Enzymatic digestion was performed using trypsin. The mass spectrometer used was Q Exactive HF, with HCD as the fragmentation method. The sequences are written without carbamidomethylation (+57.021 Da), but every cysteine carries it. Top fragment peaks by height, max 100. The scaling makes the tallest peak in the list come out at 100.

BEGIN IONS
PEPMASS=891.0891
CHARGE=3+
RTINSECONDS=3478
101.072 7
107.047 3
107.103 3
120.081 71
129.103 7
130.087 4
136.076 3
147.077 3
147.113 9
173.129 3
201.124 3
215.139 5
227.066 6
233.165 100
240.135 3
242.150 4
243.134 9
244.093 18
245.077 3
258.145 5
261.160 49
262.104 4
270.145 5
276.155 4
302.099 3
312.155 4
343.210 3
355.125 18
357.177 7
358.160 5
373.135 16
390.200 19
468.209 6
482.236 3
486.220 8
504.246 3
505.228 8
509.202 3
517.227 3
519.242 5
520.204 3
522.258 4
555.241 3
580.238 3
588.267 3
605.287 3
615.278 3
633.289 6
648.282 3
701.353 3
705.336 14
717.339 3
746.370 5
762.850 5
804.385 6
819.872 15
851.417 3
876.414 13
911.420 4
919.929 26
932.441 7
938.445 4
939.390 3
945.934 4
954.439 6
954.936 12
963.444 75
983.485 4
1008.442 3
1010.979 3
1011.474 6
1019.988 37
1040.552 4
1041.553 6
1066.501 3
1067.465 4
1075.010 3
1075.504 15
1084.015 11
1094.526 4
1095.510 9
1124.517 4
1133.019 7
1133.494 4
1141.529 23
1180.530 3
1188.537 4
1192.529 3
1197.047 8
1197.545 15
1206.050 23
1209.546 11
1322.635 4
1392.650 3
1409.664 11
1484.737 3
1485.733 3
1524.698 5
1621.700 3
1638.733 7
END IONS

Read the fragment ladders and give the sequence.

A precursor at m/z 891.0891 with charge 3+ means a neutral mass of 2670.245 Da.

y series | from C-terminus | start H2O + H+ (19.018):
y1 147.113: +128.095 = K
y2 276.155: +129.042 = E
y4 519.242: +243.087 = tentatively D + Q, or E + N, or G + W, order unknown
y5 648.282: +129.040 = E
y6 804.385: +156.103 = R
y7 932.441: +128.056 = Q
y8 1095.510: +163.069 = Y
y9 1209.546: +114.036 = N
y10 1322.635: +113.089 = L/I
y11 1409.664: +87.029 = S
y12 1524.698: +115.034 = D
y13 1638.733: +114.035 = N
Intact peptide (MH+) less the final y ion: 1032.52 = a stretch of undetermined residues

The b series goes from the N-terminus, and its starting value is a proton (1.007):
b2 261.160: +260.153 = tentatively F + L/I, order unknown
b3 390.200: +129.040 = E
b4 505.228: +115.028 = D
b5 633.289: +128.061 = Q
b6 746.370: +113.081 = L/I

Joining the ladders at b 746.370 and y 1638.733: 287.16 = tentatively M + R, order unknown

So far the sequence reads (260.153 Da)EDQL(287.16 Da)NDSLNYQRE(243.087 Da)EK, with masses in place of the unread parts. L stands for leucine or isoleucine, which have the same mass.

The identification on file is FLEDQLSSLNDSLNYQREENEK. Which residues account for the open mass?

The gap of 260.153 is FL, calculated 260.152.
The gap of 287.16 is SSL, calculated 287.148.
The gap of 243.087 is EN, calculated 243.086.
Its calculated mass is 2670.241 Da, and the precursor gives 2670.245.

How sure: 0.99
Marked peaks:
imm. Q: 101.072
imm. F: 120.081
y1-H2O: 129.103
y1-NH3: 130.087
imm. Y: 136.076
y1: 147.113
internal LS-CO: 173.129
internal LS: 201.124
internal LE-CO: 215.139
internal ED-H2O: 227.066
a2: 233.165
internal QL: 242.150
internal LE: 243.134
internal DQ: 244.093
internal ED: 245.077
y2-H2O: 258.145
b2: 261.160
y2: 276.155
internal EDQ-H2O: 355.125
internal DQL: 357.177
internal LED: 358.160
internal EDQ: 373.135
b3: 390.200
internal LEDQ: 486.220
b4: 505.228
y4: 519.242
b5-H2O: 615.278
b5: 633.289
y5: 648.282
y11(2+): 705.336
b6: 746.370
y12(2+): 762.850
y6: 804.385
y13(2+): 819.872
y14(2+): 876.414
y15-NH3(2+): 911.420
y15(2+): 919.929
y7: 932.441
y16-H2O(2+): 954.439
y16-NH3(2+): 954.936
y16(2+): 963.444
y17-H2O(2+): 1010.979
y17-NH3(2+): 1011.474
y17(2+): 1019.988
y18-H2O(2+): 1075.010
y18-NH3(2+): 1075.504
y18(2+): 1084.015
y8: 1095.510
b19-NH3(2+): 1133.019
b19(2+): 1141.529
y9-NH3: 1192.529
y20-H2O(2+): 1197.047
y20-NH3(2+): 1197.545
y20(2+): 1206.050
y9: 1209.546
y10: 1322.635
y11-NH3: 1392.650
y11: 1409.664
y12: 1524.698
y13-NH3: 1621.700
y13: 1638.733